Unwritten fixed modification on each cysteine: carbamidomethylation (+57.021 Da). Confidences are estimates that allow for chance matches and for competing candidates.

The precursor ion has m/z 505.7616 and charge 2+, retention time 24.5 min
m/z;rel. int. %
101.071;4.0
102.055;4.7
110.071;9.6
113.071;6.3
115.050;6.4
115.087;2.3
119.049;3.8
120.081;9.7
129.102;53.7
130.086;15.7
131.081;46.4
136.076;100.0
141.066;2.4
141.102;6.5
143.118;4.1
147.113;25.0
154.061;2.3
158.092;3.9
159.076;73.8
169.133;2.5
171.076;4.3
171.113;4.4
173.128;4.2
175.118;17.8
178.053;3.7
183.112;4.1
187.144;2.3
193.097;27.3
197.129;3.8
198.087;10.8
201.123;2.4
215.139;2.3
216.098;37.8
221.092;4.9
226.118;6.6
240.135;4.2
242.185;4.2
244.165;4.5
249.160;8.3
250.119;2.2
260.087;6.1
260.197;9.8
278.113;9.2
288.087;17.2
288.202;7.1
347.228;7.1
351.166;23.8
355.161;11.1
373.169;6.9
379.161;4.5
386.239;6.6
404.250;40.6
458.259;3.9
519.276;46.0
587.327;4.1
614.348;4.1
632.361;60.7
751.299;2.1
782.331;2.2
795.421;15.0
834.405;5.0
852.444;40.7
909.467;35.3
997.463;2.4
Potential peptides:
- TGGYIDGSIK [99%]
Modifications: none
Elemental formula: C44H71N11O16
Precursor error: +0.6 ppm
Share of listed intensity explained: 80%
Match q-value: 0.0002
Observed mass: 1009.509 Da
Ions assigned: int. GG (115.05) | y(1)-H2O (129.10) | y(1)-NH3 (130.09) | a(2) (131.08) | Imm-Y (136.08) | b(2)-H2O (141.07) | y(1) (147.11) | b(2) (159.08) | int. SI-CO (173.13) | int. SI-H2O (183.11) | int. GY-CO (193.10) | b(3)-H2O (198.09) | int. SI (201.12) | b(3) (216.10) | int. GY (221.09) | y(2)-H2O (242.19) | int. DGS (260.09) | y(2) (260.20) | int. GGY (278.11) | y(3) (347.23) | a(4) (351.17) | int. IDGS (373.17) | b(4) (379.16) | y(4)-H2O (386.24) | y(4) (404.25) | y(5) (519.28) | y(6)-H2O (614.35) | y(6) (632.36) | y(7) (795.42) | y(8) (852.44) | y(9) (909.47)

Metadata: Sample species: Nicotiana benthamiana. Sample details: material: leaf GFP affinity capture eluate; extract: GFP-Trap pull-down, in-gel trypsin digest. Enzyme used for proteolysis: trypsin. Spectrometer: Q Exactive.